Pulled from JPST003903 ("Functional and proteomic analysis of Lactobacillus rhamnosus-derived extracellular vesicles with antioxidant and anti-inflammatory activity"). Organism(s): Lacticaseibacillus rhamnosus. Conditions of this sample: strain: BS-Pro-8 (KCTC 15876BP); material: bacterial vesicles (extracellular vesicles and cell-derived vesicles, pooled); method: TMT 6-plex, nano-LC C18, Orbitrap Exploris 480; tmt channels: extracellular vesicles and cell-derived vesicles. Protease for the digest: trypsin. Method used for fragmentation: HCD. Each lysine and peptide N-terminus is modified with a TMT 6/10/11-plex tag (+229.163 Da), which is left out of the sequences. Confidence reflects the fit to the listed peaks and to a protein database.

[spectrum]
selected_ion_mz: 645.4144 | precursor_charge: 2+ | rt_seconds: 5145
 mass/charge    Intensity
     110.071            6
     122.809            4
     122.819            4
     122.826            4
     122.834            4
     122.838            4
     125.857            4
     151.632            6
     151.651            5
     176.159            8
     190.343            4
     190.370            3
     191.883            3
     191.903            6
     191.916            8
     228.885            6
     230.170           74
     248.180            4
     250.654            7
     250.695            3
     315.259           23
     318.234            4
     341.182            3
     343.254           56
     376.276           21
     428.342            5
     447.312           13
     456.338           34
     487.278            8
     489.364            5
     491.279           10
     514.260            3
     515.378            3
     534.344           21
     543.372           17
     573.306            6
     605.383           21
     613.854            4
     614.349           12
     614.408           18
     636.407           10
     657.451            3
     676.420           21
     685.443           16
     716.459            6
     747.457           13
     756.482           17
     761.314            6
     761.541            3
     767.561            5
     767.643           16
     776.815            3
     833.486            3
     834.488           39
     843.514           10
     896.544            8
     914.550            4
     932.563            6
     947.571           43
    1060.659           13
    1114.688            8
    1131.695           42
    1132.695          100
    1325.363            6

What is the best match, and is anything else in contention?
LLSAAASAK (near certain, 99%)

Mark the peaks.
{"intact tag": 230.170, "b1": 343.254, "y8": 947.571, "y7": 834.488, "b2": 456.338, "a1": 315.259, "y5": 676.420, "y3": 534.344, "y4": 605.383, "y1": 376.276, "b4": 614.408, "b6": 756.482, "b3": 543.372, "b5": 685.443, "y2": 447.312, "y6": 747.457, "precursor-H2O++": 636.407, "b7": 843.514, "b8-H2O": 896.544, "a2": 428.342, "b8": 914.550, "a3": 515.378, "a5": 657.451}

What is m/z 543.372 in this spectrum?
Assignment for m/z 543.372: b3, i.e. the first 3 residues (LLS), charge 1+.

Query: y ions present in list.
y1, y2, y3, y4, y5, y6, y7 and y8.

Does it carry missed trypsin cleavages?
No, none.

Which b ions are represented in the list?
b1, b2, b3, b4, b5, b6, b7 and b8.